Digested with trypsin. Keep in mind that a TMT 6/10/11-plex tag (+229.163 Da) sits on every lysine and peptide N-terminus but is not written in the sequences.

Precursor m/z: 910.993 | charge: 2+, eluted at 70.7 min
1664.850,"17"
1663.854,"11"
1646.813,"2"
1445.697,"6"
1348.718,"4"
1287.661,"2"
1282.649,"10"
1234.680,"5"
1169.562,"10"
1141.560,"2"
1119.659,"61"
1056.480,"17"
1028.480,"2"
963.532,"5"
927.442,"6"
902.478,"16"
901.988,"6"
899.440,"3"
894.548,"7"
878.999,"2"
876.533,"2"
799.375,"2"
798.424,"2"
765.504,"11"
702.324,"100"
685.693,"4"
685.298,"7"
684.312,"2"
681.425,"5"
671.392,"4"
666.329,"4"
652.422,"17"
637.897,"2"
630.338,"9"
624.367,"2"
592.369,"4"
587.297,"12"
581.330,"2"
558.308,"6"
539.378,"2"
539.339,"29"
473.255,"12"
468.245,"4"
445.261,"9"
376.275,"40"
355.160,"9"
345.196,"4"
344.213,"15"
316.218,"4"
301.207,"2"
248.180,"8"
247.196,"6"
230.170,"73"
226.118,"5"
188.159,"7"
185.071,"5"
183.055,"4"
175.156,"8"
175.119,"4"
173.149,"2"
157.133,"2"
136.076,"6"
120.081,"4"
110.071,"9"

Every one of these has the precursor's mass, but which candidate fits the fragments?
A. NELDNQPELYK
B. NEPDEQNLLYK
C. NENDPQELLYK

C, NENDPQELLYK. Looking at matched b and y ions, we get 9 for A, 11 for B and 18 for C.

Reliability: very high
Explained peaks: y1 (376.275); y2 (539.339); y3 (652.422); y4 (765.504); y5 (894.548); y7 (1119.659); y8 (1234.680); y9 (1348.718); b1 (344.213); b2 (473.255); b3 (587.297); b4 (702.324); b5 (799.375); b6 (927.442); b7 (1056.480); b8 (1169.562); b9 (1282.649); b10 (1445.697); y5-18 (876.533); b4-18 (684.312); b4-17 (685.298); a1 (316.218); a2 (445.261); a6 (899.440); a7 (1028.480); a8 (1141.560); precursor-18(2+) (901.988); precursor-17(2+) (902.478); int. PQ (226.118); int. PQE (355.160); int. PQEL (468.245); int. PQELL (581.330); immonium Y (136.076); cleaved tag (230.170)